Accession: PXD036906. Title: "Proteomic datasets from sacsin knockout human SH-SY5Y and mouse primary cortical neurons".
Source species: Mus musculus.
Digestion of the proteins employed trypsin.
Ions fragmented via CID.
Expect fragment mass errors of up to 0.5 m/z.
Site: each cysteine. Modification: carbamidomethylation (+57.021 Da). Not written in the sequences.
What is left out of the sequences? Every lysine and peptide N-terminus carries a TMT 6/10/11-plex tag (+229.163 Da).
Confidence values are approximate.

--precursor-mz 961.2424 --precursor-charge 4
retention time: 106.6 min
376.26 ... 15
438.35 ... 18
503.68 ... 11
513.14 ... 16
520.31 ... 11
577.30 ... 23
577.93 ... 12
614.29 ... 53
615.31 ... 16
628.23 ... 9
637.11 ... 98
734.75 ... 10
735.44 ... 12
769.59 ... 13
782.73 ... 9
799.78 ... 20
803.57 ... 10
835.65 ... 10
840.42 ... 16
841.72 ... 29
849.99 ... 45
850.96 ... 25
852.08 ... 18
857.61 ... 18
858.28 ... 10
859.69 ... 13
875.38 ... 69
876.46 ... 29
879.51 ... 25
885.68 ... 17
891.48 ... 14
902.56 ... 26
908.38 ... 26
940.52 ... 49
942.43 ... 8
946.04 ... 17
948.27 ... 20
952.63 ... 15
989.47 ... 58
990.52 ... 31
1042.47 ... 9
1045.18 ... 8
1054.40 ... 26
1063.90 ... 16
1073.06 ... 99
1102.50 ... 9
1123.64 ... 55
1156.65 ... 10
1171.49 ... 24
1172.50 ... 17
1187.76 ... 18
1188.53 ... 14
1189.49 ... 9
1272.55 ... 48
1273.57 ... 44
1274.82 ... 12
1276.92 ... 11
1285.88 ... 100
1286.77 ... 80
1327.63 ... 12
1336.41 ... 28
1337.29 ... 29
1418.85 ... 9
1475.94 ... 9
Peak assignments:
376.26	y1 +K
520.31	y3 +GS
875.38	y6 +PEE
438.35	y6++
989.47	y7 +N
1102.50	y8 +L
1187.76	y20++
1285.88	y22++ +PV
1336.41	y23++ +T
614.29	b4
840.42	b6 +PE
1042.47	b8 +TT
1171.49	b9 +E
1272.55	b10 +T
849.99	b14++
615.31	b4 iso1
876.46	y6 iso1
990.52	y7 iso1
1273.57	b10 iso1
Best match: AELAPETTETPVETPETVQATDLSLNPEEGSK
How sure: high, 90%
PTMs: only the fixed ones
Chemical formula: C159[13C]8H271N37[15N]2O63
Monoisotopic mass: 3840.9410 Da
Mass error: -0.1 ppm
Matched intensity: 39%
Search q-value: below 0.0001
From protein: Proline-rich transmembrane protein 2 (Prrt2, E9PUL5)
Residues: 65-96
Protein's organism: Mus musculus
Measured neutral mass: 3840.940 Da